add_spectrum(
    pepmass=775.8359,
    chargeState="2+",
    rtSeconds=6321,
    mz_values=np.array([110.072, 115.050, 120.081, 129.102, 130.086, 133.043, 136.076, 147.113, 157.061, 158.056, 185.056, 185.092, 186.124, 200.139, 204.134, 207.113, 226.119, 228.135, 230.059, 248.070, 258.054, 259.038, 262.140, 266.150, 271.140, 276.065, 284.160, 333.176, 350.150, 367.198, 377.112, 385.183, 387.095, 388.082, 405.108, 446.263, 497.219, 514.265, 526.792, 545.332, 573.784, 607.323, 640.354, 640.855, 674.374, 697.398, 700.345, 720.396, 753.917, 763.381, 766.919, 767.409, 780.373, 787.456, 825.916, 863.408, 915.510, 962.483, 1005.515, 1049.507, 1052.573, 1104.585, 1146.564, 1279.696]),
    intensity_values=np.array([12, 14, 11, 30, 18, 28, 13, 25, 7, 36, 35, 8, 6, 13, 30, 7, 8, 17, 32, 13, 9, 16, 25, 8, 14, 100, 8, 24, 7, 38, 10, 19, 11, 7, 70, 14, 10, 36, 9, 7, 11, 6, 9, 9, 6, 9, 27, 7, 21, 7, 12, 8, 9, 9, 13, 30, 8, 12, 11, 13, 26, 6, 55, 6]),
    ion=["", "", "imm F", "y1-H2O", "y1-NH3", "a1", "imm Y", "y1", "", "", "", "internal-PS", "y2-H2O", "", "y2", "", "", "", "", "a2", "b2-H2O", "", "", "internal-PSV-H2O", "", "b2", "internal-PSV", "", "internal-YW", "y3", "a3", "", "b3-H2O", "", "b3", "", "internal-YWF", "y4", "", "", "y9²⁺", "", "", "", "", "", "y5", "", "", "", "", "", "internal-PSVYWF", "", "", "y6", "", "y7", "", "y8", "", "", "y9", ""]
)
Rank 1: C[Carbamidomethyl]DEPSVYWFYGK
Confidence: 99%
Modifications: carbamidomethylation on C1 | Formula: C73H95N15O21S | Calculated monoisotopic mass: 1549.6548 Da | Precursor mass error: +1.6 ppm | Intensity explained: 57% | Bonds covered: 10 of 11 | Protein: Phospholipase A2-like central domain-containing protein (NEMVEDRAFT_v1g111416, A7SAU9) | Taxon: Nematostella vectensis | Order not shown by the fragments: C1-D2

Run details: Sample: Nematostella vectensis. Enzymatic digestion was performed using trypsin. These are HCD spectra acquired on Q Exactive.